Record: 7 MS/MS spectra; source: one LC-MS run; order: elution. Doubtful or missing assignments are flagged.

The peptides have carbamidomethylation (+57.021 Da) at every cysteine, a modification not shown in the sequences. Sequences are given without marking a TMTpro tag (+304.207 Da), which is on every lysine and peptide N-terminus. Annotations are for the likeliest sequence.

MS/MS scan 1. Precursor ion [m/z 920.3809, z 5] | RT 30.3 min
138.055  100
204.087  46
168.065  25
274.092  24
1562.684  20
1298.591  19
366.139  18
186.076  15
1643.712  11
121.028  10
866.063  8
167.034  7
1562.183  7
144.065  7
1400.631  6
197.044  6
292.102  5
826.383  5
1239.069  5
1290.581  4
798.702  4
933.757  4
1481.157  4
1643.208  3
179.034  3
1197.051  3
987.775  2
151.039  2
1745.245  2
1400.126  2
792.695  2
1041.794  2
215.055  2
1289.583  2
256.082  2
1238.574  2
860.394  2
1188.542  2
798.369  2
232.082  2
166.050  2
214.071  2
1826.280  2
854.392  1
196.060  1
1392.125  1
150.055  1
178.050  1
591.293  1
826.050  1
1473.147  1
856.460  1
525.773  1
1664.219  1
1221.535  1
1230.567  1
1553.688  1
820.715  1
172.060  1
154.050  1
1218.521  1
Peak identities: no assignments
Proposed peptide: not identified

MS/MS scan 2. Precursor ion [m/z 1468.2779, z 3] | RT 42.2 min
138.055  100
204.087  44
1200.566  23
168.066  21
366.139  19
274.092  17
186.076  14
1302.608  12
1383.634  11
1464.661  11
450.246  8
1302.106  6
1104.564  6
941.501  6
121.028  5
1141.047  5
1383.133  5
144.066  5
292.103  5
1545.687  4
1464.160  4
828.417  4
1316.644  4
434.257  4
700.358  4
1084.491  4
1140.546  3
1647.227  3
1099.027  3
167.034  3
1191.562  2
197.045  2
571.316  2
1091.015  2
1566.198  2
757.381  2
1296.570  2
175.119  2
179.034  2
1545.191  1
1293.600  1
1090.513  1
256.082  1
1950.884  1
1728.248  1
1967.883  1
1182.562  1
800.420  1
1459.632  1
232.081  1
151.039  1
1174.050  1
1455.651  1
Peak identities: 138.055 ox HexNAc fragment | 144.066 ox HexNAc fragment | 168.066 ox HexNAc-2H2O | 175.119 y1 | 186.076 ox HexNAc-H2O | 204.087 ox HexNAc | 274.092 ox NeuAc-H2O | 292.103 ox NeuAc | 366.139 ox HexHexNAc | 434.257 b1 | 450.246 y3 | 571.316 b2 | 700.358 b3 | 757.381 b4 | 800.420 a5 | 828.417 b5 | 941.501 b6 | 1099.027 Y0^2 | 1104.564 b7 | 1200.566 Y1^2 | 1302.106 Y2^2 | 1302.608 Y2^2+i | 1316.644 b9 | 1383.133 Y3^2 | 1383.634 Y3^2+i | 1464.160 Y4^2 | 1464.661 Y4^2+i | 1545.191 Y5^2 | 1545.687 Y5^2+i
Proposed peptide: EHEGAIYPDN(+2204.77)TTDFQR selected as M+1 [90%]
PTMs: an N-glycan of composition HexNAc4Hex5NeuAc2 on N10 | Monoisotopic mass: 4400.8133 Da | Intensity explained: 87% | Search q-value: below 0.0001 | Stretches of unproven order: P8-D9, N10-D13, F14-Q15

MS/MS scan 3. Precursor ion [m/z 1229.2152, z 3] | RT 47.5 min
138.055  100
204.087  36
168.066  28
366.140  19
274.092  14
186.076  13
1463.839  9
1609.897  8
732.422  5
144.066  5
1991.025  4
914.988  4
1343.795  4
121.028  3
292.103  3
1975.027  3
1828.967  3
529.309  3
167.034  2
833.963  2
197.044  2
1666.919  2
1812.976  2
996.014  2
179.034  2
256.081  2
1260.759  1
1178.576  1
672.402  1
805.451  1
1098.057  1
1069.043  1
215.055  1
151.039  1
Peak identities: no assignments
Proposed peptide: unassigned

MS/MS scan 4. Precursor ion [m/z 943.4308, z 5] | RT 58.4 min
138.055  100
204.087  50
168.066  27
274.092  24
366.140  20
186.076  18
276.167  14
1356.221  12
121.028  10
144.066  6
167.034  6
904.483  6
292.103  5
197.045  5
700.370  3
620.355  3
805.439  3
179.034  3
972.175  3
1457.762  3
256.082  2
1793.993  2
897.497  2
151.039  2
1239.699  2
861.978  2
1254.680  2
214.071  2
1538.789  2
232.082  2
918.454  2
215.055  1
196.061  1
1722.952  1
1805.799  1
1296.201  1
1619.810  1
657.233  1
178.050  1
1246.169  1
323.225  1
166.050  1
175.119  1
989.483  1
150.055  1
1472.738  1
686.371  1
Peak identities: 138.055 ox HexNAc fragment | 144.066 ox HexNAc fragment | 168.066 ox HexNAc-2H2O | 175.119 y1 | 186.076 ox HexNAc-H2O | 204.087 ox HexNAc | 274.092 ox NeuAc-H2O | 276.167 y2 | 292.103 ox NeuAc | 366.140 ox HexHexNAc | 620.355 b5^2 | 657.233 ox HexHexNAcNeuAc | 700.370 b6^2 | 805.439 b8^2 | 861.978 b9^2 | 897.497 b10^2 | 904.483 Y1^3 | 972.175 Y2^3 | 1239.699 b5 | 1254.680 Y0^2 | 1356.221 Y1^2 | 1457.762 Y2^2 | 1538.789 Y3^2 | 1619.810 Y4^2 | 1722.952 b9 | 1793.993 b10
Proposed peptide: KVCQDCPLLAPLN(+2204.77)DTR [90%]
PTMs: an N-glycan of composition HexNAc4Hex5NeuAc2 on N13 | Monoisotopic mass: 4712.1210 Da | Error: -0.7 ppm | Intensity explained: 87% | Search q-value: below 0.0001 | Stretches of unproven order: K1-D5, P7-L8, P11-D14

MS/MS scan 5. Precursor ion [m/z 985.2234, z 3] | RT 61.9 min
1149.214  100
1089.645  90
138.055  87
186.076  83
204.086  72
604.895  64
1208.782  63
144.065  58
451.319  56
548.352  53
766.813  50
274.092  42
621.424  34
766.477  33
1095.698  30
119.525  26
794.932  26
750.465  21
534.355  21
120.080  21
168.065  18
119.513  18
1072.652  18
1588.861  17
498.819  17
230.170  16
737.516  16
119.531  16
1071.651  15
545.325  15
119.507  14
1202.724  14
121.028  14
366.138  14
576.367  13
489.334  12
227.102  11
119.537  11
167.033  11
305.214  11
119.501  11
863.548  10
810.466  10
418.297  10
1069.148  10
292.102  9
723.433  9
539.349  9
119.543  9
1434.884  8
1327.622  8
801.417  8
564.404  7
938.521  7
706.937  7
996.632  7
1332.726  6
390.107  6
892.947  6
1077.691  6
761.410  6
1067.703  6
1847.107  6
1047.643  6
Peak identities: 138.055 ox HexNAc fragment | 144.065 ox HexNAc fragment | 168.065 ox HexNAc-2H2O | 186.076 ox HexNAc-H2O | 204.086 ox HexNAc | 227.102 int PE | 274.092 ox NeuAc-H2O | 292.102 ox NeuAc | 305.214 cleaved tag | 366.138 ox HexHexNAc | 451.319 y1 | 498.819 b4^2 | 539.349 b5-18^2 | 545.325 y7^2 | 548.352 b5^2 | 564.404 y2 | 604.895 b6^2 | 621.424 y3 | 737.516 b1 | 750.465 y4 | 766.477 Y0^3 | 766.813 Y0^3+i | 863.548 y5 | 996.632 b4 | 1067.703 a5 | 1077.691 b5-18 | 1089.645 y7 | 1095.698 b5 | 1149.214 Y0^2 | 1202.724 y8 | 1208.782 b6 | 1434.884 b8 | 1847.107 b12
Proposed peptide: KSATVIPEIEGIK, carrying O-linked sugar of composition HexNAc1Hex1NeuAc1 (+656.228 Da) at an undetermined site [90%]

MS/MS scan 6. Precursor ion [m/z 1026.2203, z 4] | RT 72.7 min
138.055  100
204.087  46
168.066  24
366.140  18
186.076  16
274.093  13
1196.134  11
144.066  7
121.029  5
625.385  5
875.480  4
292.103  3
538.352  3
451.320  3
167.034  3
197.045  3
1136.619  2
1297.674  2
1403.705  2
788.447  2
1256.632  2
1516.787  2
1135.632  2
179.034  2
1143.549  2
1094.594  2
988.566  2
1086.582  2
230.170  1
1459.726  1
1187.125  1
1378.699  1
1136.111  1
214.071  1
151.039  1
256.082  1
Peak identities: 138.055 ox HexNAc fragment | 144.066 ox HexNAc fragment | 168.066 ox HexNAc-2H2O | 186.076 ox HexNAc-H2O | 204.087 ox HexNAc | 274.093 ox NeuAc-H2O | 292.103 ox NeuAc | 366.140 ox HexHexNAc | 451.320 y1 | 538.352 y2 | 625.385 y3 | 788.447 y4 | 875.480 y5 | 988.566 y6 | 1094.594 Y0^2 | 1135.632 y7 | 1196.134 Y1^2 | 1297.674 Y2^2 | 1378.699 Y3^2 | 1459.726 Y4^2
Proposed peptide: N(+1913.68)ETYQLFLSYSSK [90%]
PTMs: an N-glycan of composition HexNAc4Hex5NeuAc1 on N1 | Monoisotopic mass: 4100.8479 Da | Error: +1.0 ppm | Intensity explained: 89% | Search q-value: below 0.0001 | Stretches of unproven order: N1-L6

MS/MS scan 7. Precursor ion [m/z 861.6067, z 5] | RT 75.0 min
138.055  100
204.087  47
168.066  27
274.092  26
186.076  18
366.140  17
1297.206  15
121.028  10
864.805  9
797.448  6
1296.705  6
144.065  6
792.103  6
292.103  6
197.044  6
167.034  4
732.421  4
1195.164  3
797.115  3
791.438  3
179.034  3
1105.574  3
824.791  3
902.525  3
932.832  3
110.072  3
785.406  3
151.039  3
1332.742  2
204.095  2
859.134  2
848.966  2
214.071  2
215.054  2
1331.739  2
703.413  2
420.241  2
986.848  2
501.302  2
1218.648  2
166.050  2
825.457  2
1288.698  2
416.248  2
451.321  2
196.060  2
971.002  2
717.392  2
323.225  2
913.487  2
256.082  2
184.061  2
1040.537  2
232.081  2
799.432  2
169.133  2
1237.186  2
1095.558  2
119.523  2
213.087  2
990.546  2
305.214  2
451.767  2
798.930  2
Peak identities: 110.072 imm H | 138.055 ox HexNAc fragment | 144.065 ox HexNAc fragment | 168.066 ox HexNAc-2H2O | 186.076 ox HexNAc-H2O | 204.087 ox HexNAc | 305.214 cleaved tag | 366.140 ox HexHexNAc | 420.241 b1 | 451.321 y1 | 797.115 Y0^3 | 797.448 Y0^3+i | 798.930 b11^2 | 799.432 b11^2+i | 864.805 Y1^3 | 913.487 Y1+Fuc^3 | 990.546 b6 | 1040.537 Y4^3 | 1105.574 b7 | 1195.164 Y0^2 | 1218.648 b8 | 1296.705 Y1^2 | 1297.206 Y1^2+i | 1331.739 b9 | 1332.742 b9+i
Proposed peptide: DLQSLEDILHQVENK, glycosylated (about 1915 Da of glycan, composition uncertain) [90%]

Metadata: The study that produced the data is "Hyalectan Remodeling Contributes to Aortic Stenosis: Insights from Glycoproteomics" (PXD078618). Sample from Homo sapiens. Glycoproteomic profiling of human aortic valve leaflets to study extracellular matrix and proteoglycan (hyalectan) remodeling in calcific aortic valve disease. Control valves from transplant donors were compared with noncalcified and calcified regions of diseased valves, multiplexed by TMTpro labelling with a pooled reference channel. The sample: material: aortic valve leaflet; extract: guanidine HCl extract, glycopeptide enriched (HILIC-Z); multiplexed groups: control valve, noncalcified and calcified regions of diseased valve, pooled reference. For digestion, trypsin was used. Mass spectrometer: Orbitrap Ascend. Fragmentation method: HCD.